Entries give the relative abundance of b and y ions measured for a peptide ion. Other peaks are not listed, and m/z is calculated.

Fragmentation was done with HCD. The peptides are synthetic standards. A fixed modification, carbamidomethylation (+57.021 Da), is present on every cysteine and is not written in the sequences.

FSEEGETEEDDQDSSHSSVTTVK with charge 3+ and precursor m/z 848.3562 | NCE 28
<peaks>
147.113   15.9% y1
235.108   39.6% b2
246.181   9.8% y2
347.229   11.1% y3
364.150   20.6% b3
448.277   17.7% y4
493.193   20.1% b4
516.770   6.3% y10++
634.377   6.2% y6
638.312   10.7% y12++
679.257   7.4% b6
695.826   11.9% y13++
721.409   17.9% y7
753.339   29.4% y14++
780.305   5.1% b7
817.861   42.7% y15++
858.468   11.3% y8
882.382   47.8% y16++
932.906   100.0% y17++
945.500   8.3% y9
997.427   18.5% y18++
1025.938   99.6% y19++
1032.532   14.9% y10
1090.459   32.2% y20++
1147.559   13.4% y11
1154.980   14.8% y21++
1198.496   15.0% y22++
1198.978   24.0% b22++
1275.618   5.4% y12
1390.645   4.3% y13
1505.671   7.6% y14
</peaks>

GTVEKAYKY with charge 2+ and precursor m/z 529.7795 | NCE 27
<peaks>
159.076   47.8% b2
182.081   74.4% y1
258.145   14.4% b3
310.176   41.6% y2
336.689   3.5% y5++
387.187   23.5% b4
401.211   6.8% y6++
439.243   33.8% b8++
450.745   90.2% y7++
473.239   17.0% y3
501.269   28.4% y8++
515.282   8.0% b5
544.277   30.7% y4
586.320   41.8% b6
672.372   62.7% y5
749.383   100.0% b7
801.414   94.5% y6
877.478   36.3% b8
900.483   58.6% y7
</peaks>

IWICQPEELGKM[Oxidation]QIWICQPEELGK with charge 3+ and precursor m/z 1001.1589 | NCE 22
<peaks>
147.113   1.3% y1
204.134   11.2% y2
300.171   100.0% b2
317.218   7.6% y3
413.255   24.9% b3
446.261   4.4% y4
480.726   3.7% y8++
537.268   2.8% y9++
573.285   9.4% b4
575.304   2.1% y5
630.308   8.1% y10++
672.356   23.2% y6
686.850   1.9% y11++
701.344   23.5% b5
751.363   2.9% b12++
800.415   7.2% y7
815.392   15.9% b13++
824.397   1.4% y13++
871.934   21.5% b14++
888.445   2.2% y14++
916.955   10.0% y15++
927.439   2.7% b7
960.445   35.7% y8
964.974   10.8% b15++
973.497   5.7% y16++
1021.516   7.7% b16++
1038.019   1.9% y17++
1056.482   6.0% b8
1073.530   19.2% y9
1102.540   5.1% y18++
1151.066   43.8% y19++
1169.566   4.4% b9
1215.096   6.9% y20++
1259.609   31.5% y10
1295.111   17.5% y21++
1343.129   1.8% b21++
1351.653   18.2% y22++
1354.682   1.5% b11
1372.693   4.0% y11
1444.693   1.3% y23++
1501.718   2.3% b12
1629.776   2.6% b13
1742.860   1.9% b14
</peaks>

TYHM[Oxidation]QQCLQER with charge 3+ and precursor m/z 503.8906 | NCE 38
<peaks>
175.119   78.1% y1
304.162   32.3% y2
339.139   32.7% b5++
402.177   34.2% b3
403.169   21.1% b6++
432.220   100.0% y3
545.304   96.3% y4
677.271   18.1% b5
705.335   80.7% y5
961.452   8.9% y7
</peaks>

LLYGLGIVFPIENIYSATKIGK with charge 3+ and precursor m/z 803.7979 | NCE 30
<peaks>
147.113   4.3% y1
204.134   14.2% y2
227.175   77.7% b2
317.218   13.0% y3
390.239   4.3% b3
434.250   9.1% y8++
445.313   5.4% y4
447.260   29.2% b4
546.361   9.7% y5
560.344   10.9% b5
612.335   7.7% y11++
668.877   4.6% y12++
704.430   28.7% y7
717.404   100.0% y13++
730.450   8.7% b7
790.938   82.3% y14++
829.518   9.8% b8
840.472   38.5% y15++
867.493   58.4% y8
897.014   5.8% y16++
925.525   37.2% y17++
980.578   8.2% y9
982.067   7.1% y18++
1010.578   22.5% y19++
1092.109   24.7% y20++
1094.620   14.0% y10
1223.663   18.1% y11
1336.747   8.7% y12
1433.800   78.3% y13
1580.868   23.1% y14
1679.937   12.3% y15
</peaks>

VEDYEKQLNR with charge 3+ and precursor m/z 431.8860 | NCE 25
<peaks>
175.119   3.1% y1
201.627   0.1% y3++
229.118   17.6% b2
265.656   0.4% y4++
289.162   4.8% y2
329.703   5.0% y5++
344.145   2.6% b3
382.677   0.1% b6++
394.225   4.9% y6++
402.246   9.5% y3
446.706   0.2% b7++
475.756   22.9% y7++
507.209   0.3% b4
530.305   15.5% y4
533.270   100.0% y8++
560.269   0.1% b9++
597.791   95.1% y9++
636.251   0.5% b5
658.399   7.6% y5
764.346   0.2% b6
787.442   4.2% y6
892.405   0.3% b7
950.505   0.7% y7
1065.532   0.1% y8
</peaks>

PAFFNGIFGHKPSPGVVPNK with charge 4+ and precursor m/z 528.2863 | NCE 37
<peaks>
147.113   9.7% y1
169.097   26.9% b2
179.608   1.4% y3++
261.156   16.9% y2
316.166   20.2% b3
355.713   12.6% y7++
358.208   100.0% y3
455.254   4.5% y13+++
457.277   16.8% y4
463.234   13.2% b4
511.803   3.0% y10++
556.345   2.6% y5
577.277   3.3% b5
580.333   2.3% y11++
608.844   3.1% y12++
613.367   8.2% y6
634.298   15.5% b6
655.344   2.0% b19+++
682.378   9.7% y13++
710.420   12.3% y7
747.382   2.4% b7
767.430   1.5% y15++
797.452   1.3% y8
824.452   2.2% y16++
894.504   25.4% y9
1022.599   3.6% y10
1216.680   1.1% y12
</peaks>

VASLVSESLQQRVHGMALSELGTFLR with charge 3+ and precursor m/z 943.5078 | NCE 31
<peaks>
171.113   57.4% b2
175.119   37.4% y1
258.145   100.0% b3
371.229   65.1% b4
435.271   3.6% y3
470.297   16.2% b5
536.319   3.6% y4
593.341   13.3% y5
686.372   5.2% b7
699.391   3.7% b13++
706.425   19.7% y6
716.374   14.2% y13++
767.920   13.0% b14++
773.404   9.3% b8
796.431   11.1% b15++
835.467   7.2% y7
843.959   12.2% y15++
861.951   19.4% b16++
907.988   15.0% y16++
922.499   24.4% y8
954.012   5.4% b18++
972.018   15.3% y17++
1028.560   18.6% y18++
1035.583   17.0% y9
1072.076   34.7% y19++
1106.620   14.5% y10
1136.597   27.1% y20++
1180.113   91.8% y21++
1229.647   41.2% y22++
1237.661   9.8% y11
1294.682   29.4% y12
1329.705   13.8% y24++
1431.741   7.3% y13
</peaks>

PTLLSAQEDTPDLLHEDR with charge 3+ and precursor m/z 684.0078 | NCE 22
<peaks>
175.119   3.6% y1
199.108   15.5% b2
290.146   3.5% y2
312.192   22.7% b3
391.711   6.9% y6++
419.188   2.6% y3
425.276   20.7% b4
497.751   27.9% y8++
512.308   8.9% b5
548.275   26.5% y9++
556.247   14.0% y4
583.345   2.9% b6
605.789   7.6% y10++
669.331   12.9% y5
670.310   11.5% y11++
711.404   3.2% b7
734.339   14.2% y12++
769.858   36.6% y13++
782.416   2.6% y6
813.374   100.0% y14++
816.417   2.4% b15++
869.916   56.6% y15++
926.458   61.6% y16++
938.452   2.8% b17++
955.473   12.1% b9
976.982   25.6% y17++
994.495   27.2% y8
1056.521   7.1% b10
1095.543   7.3% y9
1210.570   2.5% y10
1339.612   3.5% y11
</peaks>

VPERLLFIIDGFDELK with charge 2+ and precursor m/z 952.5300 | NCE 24
<peaks>
147.113   22.5% y1
260.197   30.5% y2
389.239   18.6% y3
708.356   100.0% y6
758.414   13.4% b13++
789.948   6.8% y13++
822.935   22.3% b14++
854.469   6.2% y14++
855.509   17.0% b7
879.477   12.0% b15++
902.996   6.6% y15++
936.467   27.4% y8
968.593   26.2% b8
1049.551   8.2% y9
1081.677   23.2% b9
1196.704   75.3% b10
1400.794   6.3% b12
1515.821   20.8% b13
1644.863   22.5% b14
1757.947   8.6% b15
</peaks>

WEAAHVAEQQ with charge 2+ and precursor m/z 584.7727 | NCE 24
<peaks>
147.076   100.0% y1
275.135   27.3% y2
316.129   45.8% b2
383.188   1.0% b7++
387.166   10.2% b3
404.178   7.4% y3
427.212   0.4% y8++
447.709   6.5% b8++
458.203   5.2% b4
475.215   9.8% y4
491.733   0.5% y9++
511.738   29.5% b9++
574.283   4.9% y5
595.262   10.3% b5
694.331   21.5% b6
711.342   5.4% y6
765.368   23.9% b7
782.379   6.5% y7
853.416   40.1% y8
894.410   40.4% b8
982.459   9.9% y9
1022.469   58.6% b9
</peaks>

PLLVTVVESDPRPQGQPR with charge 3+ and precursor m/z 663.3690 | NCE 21
<peaks>
175.119   1.2% y1
211.144   14.7% b2
324.228   13.6% b3
423.297   10.7% b4
468.262   100.0% y8++
524.344   3.5% b5
525.776   1.7% y9++
569.292   2.2% y10++
623.413   4.9% b6
633.813   5.2% y11++
683.347   15.8% y12++
722.481   2.3% b7
732.881   9.4% y13++
783.405   34.6% y14++
832.939   22.6% y15++
851.524   1.3% b8
889.481   29.5% y16++
935.517   1.4% y8
946.023   3.3% y17++
1053.583   16.3% b10
</peaks>

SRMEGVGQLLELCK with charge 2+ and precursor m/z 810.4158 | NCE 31
<peaks>
147.113   22.3% y1
244.140   5.6% b2
307.143   100.0% y2
359.171   0.8% b7++
375.181   2.7% b3
420.228   50.0% y3
423.200   10.3% b8++
479.742   22.2% b9++
504.223   18.0% b4
536.284   14.1% b10++
549.270   33.3% y4
561.245   3.4% b5
600.806   14.0% b11++
657.348   2.7% b12++
660.313   19.2% b6
662.354   17.9% y5
717.335   6.7% b7
737.363   2.9% b13++
775.438   10.8% y6
845.393   33.8% b8
903.497   1.4% y7
958.477   43.3% b9
960.518   11.9% y8
1059.587   1.5% y9
1071.562   35.7% b10
1116.608   10.5% y10
1200.604   87.8% b11
1245.651   2.3% y11
1313.688   42.7% b12
1376.691   4.7% y12
1473.719   14.5% b13
</peaks>